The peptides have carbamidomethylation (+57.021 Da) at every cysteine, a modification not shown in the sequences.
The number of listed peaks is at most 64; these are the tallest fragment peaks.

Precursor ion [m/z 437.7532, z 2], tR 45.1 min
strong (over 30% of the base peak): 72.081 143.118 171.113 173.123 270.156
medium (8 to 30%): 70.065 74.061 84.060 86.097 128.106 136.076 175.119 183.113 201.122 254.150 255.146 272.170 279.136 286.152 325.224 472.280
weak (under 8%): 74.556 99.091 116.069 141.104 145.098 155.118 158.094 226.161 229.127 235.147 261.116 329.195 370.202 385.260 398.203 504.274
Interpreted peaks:
mz,ion
175.119,y1 +R
504.274,y4 +TDL
171.113,b2 +LG
472.280,b5 +IST
158.094,y1-NH3
143.118,a2
74.061,imm. T
86.097,imm. L/I
Sequences that fit: {"LGISTDLR": "95%"}
PTMs: none
Molecular formula: C37H67N11O13
Mass error: -0.2 ppm
Matched intensity: 30%
Bond coverage: 4 of 7
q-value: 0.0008
Taxon: Streptococcus pneumoniae
Precursor neutral mass: 873.492 Da

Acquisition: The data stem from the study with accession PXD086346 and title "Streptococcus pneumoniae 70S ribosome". Organism: Streptococcus pneumoniae TIGR4. The sample: strain: TIGR4; material: purified 70S ribosome; genotype: wild type; extract: in-gel trypsin digest, three gel slices. Cleavage enzyme: trypsin. Data were collected on Q Exactive HF.